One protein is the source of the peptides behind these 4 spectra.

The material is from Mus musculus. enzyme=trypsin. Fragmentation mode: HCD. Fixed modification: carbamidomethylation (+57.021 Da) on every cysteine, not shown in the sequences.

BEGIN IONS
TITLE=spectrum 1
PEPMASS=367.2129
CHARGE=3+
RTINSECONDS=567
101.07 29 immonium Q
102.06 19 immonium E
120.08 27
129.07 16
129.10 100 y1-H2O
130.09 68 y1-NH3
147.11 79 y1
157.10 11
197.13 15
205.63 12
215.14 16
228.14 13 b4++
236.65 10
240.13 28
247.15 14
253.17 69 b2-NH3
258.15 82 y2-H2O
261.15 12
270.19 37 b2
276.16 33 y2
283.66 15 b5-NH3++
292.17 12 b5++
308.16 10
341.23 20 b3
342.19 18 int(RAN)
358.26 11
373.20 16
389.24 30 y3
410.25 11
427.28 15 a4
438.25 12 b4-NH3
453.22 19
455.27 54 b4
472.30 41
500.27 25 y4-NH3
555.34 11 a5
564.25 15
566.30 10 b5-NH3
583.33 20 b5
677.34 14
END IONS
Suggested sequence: IRANQQLEK
Est. probability: 99%

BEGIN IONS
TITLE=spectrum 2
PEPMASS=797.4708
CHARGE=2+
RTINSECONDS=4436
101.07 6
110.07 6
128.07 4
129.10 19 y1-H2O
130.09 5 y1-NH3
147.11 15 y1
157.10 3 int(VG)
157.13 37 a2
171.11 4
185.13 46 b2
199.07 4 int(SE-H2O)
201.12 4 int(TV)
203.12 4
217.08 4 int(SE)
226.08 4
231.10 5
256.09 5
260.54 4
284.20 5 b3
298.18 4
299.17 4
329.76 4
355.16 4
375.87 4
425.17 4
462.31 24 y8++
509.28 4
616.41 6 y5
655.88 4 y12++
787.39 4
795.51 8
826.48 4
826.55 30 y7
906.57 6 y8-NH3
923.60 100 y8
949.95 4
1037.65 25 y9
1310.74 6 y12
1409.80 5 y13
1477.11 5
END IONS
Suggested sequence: ALVGSENPPLTVIRK
Est. probability: 99%

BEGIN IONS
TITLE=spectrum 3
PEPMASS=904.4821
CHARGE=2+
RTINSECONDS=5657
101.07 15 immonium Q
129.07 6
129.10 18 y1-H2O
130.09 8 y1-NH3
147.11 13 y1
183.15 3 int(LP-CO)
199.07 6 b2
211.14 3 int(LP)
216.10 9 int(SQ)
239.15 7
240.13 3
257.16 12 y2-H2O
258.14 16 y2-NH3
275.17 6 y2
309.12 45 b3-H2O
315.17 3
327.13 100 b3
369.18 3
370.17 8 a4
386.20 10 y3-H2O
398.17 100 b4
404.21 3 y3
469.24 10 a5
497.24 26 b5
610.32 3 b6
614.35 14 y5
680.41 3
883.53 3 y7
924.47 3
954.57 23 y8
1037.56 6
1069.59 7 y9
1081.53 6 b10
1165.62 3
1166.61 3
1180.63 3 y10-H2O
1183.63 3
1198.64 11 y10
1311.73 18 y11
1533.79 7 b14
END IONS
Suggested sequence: [Gln->pyro-Glu]-QSQAVIEDARLPLEQK
Est. probability: 99%

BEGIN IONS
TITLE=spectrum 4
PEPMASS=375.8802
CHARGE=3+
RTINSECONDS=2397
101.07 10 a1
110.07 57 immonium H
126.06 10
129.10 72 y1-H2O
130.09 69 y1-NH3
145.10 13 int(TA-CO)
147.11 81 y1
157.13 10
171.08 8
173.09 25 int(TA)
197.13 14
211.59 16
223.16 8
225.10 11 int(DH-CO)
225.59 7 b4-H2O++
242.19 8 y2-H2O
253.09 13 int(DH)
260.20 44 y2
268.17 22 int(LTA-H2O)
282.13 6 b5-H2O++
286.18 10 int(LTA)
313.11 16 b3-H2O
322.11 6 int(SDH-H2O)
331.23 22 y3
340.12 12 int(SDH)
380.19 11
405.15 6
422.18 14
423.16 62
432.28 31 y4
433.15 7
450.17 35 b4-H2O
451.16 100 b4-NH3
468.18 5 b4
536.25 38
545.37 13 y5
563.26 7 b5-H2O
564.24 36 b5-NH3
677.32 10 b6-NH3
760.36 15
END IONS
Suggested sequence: QSDHILTALK
Est. probability: 99%

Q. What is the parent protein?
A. Ras GTPase-activating-like protein IQGAP2 (Iqgap2, Q3UQ44).